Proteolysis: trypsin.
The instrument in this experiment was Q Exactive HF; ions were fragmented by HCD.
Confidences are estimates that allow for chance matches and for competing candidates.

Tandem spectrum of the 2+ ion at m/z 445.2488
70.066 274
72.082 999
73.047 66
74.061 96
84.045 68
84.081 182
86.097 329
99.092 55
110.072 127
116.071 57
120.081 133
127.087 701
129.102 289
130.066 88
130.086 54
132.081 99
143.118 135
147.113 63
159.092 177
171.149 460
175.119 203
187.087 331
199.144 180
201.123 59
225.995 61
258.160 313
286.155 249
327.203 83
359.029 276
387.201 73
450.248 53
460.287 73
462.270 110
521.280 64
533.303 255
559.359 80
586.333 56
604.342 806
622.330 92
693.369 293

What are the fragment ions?
y1+ = 175.119, y4+ = 462.270, y5+ = 533.303, y6+ = 604.342, b2+ = 286.155, y6-H2O+ = 586.333, y7-NH3++ = 387.201, a2+ = 258.160, imm. V = 72.082, imm. T = 74.061, imm. W = 159.092

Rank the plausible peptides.
VWAATVSR (confidence 0.99)

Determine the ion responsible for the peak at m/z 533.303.
Peak m/z 533.303 -> y5+: the last 5 residues (ATVSR), charge 1+.

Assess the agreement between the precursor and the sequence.
The error is +1.5 ppm relative to the theoretical m/z of 445.2482.

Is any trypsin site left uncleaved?
No site was missed.

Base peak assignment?
Assignment for m/z 72.082: imm. V, i.e. the immonium ion of valine.